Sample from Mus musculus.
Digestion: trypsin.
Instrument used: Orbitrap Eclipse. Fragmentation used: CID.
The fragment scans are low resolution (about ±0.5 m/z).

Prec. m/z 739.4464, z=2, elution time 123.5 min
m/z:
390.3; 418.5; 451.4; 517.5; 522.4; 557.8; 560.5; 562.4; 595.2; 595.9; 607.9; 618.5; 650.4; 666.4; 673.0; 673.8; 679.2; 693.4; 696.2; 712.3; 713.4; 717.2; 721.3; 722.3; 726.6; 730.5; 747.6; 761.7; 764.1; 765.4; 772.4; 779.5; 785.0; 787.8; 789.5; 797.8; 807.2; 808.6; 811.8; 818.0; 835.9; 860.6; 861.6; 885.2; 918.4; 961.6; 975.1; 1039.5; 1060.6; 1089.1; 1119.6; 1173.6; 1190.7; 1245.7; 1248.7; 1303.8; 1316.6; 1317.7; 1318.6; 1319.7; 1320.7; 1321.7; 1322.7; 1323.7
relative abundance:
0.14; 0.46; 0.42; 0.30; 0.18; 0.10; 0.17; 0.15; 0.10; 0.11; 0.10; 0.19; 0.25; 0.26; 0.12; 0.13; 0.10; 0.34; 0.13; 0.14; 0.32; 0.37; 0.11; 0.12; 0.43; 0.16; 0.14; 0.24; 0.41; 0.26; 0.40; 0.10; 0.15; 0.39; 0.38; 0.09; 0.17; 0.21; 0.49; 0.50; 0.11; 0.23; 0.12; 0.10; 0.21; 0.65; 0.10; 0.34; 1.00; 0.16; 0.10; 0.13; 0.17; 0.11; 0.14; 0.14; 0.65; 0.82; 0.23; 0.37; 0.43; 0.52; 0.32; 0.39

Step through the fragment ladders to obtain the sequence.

The precursor ion at m/z 739.4464 carries charge 2+, so its neutral mass is 1476.878 Da.

The y series goes from the C-terminus, and its starting value is water plus a proton (19.018):
y 713.4: +694.4 = a gap of unknown composition
y 860.6: +147.2 = F
y 961.6: +101.0 = T
y 1060.6: +99.0 = V
What is left from the last y ion to MH+: 417.3 = L/I with the terminal +304.21

From the N-terminus, the b series, with one proton (1.007) as its origin:
b1 418.5: +417.5 = L/I with the terminal +304.21
b2 517.5: +99.0 = V
b3 618.5: +101.0 = T
b4 765.4: +146.9 = F
b 1119.6: +354.2 = a gap of unknown composition
b 1190.7: +71.1 = A
b 1303.8: +113.1 = L/I
Spacing between the final b ion and MH+ minus water: 156.1 = R

So far the sequence reads (+304.21)-LVTF{354.2}ALR, with masses in place of the unread parts. Any L could be I.

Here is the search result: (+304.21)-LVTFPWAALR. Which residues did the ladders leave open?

354.2: PWA, 354.169 by calculation
The peptide's calculated mass is 1476.878 Da.

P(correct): 0.99
Explained peaks: 1060.6 y9, 961.6 y8, 418.5 b1, 713.4 y6, 517.5 b2, 765.4 b4, 860.6 y7, 618.5 b3, 1190.7 b8, 730.5 p-H2O^2+, 390.3 a1, 1303.8 b9, 747.6 b4-H2O, 861.6 y7 M+1, 1119.6 b7